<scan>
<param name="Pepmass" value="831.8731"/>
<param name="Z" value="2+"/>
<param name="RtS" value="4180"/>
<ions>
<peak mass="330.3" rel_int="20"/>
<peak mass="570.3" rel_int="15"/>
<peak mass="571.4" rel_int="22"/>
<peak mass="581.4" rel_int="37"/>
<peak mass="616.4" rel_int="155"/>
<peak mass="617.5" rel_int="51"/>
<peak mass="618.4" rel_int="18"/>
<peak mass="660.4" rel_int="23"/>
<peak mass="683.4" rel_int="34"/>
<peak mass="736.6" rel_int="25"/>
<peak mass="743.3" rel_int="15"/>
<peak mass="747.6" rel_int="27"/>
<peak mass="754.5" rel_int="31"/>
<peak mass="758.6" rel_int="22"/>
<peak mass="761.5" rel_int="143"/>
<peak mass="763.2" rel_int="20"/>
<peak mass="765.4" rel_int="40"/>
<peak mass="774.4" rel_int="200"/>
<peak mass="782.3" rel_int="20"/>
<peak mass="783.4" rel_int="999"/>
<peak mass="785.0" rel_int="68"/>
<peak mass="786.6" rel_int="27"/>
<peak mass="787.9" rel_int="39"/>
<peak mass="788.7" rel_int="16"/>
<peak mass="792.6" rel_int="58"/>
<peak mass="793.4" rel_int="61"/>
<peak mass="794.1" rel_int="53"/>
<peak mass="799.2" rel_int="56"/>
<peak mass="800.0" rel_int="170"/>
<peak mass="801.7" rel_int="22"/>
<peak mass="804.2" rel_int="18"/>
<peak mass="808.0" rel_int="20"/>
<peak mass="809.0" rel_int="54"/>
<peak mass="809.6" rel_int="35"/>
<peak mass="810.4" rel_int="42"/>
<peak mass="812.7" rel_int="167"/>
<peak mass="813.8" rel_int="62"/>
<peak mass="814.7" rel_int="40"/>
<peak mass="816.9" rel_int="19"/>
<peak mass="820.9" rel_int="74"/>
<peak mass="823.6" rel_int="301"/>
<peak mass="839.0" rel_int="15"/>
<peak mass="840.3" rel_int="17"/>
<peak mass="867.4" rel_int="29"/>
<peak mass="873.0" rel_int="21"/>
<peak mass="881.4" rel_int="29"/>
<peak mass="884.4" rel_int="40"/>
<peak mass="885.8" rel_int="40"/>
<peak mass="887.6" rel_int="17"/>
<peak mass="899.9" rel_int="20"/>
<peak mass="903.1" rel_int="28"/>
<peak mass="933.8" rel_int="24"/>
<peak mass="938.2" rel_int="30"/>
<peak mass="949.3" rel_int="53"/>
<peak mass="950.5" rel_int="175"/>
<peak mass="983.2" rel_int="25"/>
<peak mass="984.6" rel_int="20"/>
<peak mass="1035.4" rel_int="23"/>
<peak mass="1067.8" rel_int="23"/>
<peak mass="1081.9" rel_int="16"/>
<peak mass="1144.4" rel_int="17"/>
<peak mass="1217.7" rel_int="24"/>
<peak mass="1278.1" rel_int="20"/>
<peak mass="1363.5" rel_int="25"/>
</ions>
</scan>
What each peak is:
616.4	y6
783.4	y7
884.4	y8
581.4	b3
765.4	y7-H2O
786.6	y8-H3PO4
867.4	y8-NH3
984.6	y10-H3PO4
761.5	b5-H2O
949.3	b7-H3PO4
617.5	y6 iso1
Proposed peptide: (+229.16)-GYMTPTS(+79.97)PAGSER
Probability: 0.60
Competing matches: (+229.16)-GYMT(+79.97)PTSPAGSER (confidence 0.35)
Same sequence; the site is what is uncertain.
Taxon: Mus musculus | Observed mass: 1661.732 Da

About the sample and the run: The sample analysed here came from Mus musculus. Recorded for this sample: material: striatum; treatment: L-DOPA; extract: phosphopeptide enrichment (Fe-NTA). Proteins were digested with trypsin. These are CID spectra acquired on Orbitrap Fusion. The fragment scans are low resolution (about ±0.5 m/z).